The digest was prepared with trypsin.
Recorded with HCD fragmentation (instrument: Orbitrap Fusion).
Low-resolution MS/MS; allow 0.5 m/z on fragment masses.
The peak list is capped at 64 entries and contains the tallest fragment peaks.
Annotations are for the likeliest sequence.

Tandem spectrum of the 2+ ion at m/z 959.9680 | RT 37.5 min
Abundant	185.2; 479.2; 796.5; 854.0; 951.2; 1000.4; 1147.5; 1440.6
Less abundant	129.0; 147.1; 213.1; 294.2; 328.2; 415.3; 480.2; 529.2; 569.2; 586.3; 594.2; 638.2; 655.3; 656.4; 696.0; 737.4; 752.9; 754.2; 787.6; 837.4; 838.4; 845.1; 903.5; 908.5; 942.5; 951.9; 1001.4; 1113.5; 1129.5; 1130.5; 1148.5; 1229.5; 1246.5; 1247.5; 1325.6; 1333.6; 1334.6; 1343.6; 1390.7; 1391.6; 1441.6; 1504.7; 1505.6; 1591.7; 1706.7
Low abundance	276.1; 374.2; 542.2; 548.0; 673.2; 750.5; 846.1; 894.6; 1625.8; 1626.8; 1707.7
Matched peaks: y1-H2O = 129.0, y1 = 147.1, a2 = 185.2, b2 = 213.1, y2-H2O = 276.1, y2 = 294.2, b3 = 328.2, b4 = 415.3, y4 = 479.2, y4 isotope = 480.2, b5 = 529.2, b6-NH3 = 569.2, b6 = 586.3, y5 = 594.2, b7-H2O = 655.3, b7 = 673.2, y12++ = 696.0, y6 = 750.5, y13++ = 752.9, b8-H2O = 754.2, y14++ = 796.5, y7 = 837.4, y7 isotope = 838.4, y15++ = 854.0, y16++ = 903.5, p-H2O++ = 951.2, p-NH3++ = 951.9, y8 = 1000.4, y8 isotope = 1001.4, y9-H2O = 1129.5, y9-NH3 = 1130.5, y9 = 1147.5, y9 isotope = 1148.5, y10-NH3 = 1229.5, y10 = 1246.5, y10 isotope = 1247.5, b12 = 1325.6, y11 = 1333.6, y11 isotope = 1334.6, y12 = 1390.7, y12 isotope = 1391.6, b13 = 1440.6, b13 isotope = 1441.6, y13 = 1504.7, y13 isotope = 1505.6, y14 = 1591.7, b15 = 1625.8, b15 isotope = 1626.8, y15 = 1706.7, y15 isotope = 1707.7
Proposed peptide: LVDSNGSVFYSRN(deam)GQFK [0.95]
Modifications: deamidation on N13; Formula: C85H127N23O28; Calculated mass: 1917.9221 Da; Error: -0.3 ppm; Explained intensity: 90%; Bonds covered: 15 of 16; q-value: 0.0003; Observed mass: 1917.921 Da; Order not shown by the fragments: G14-Q15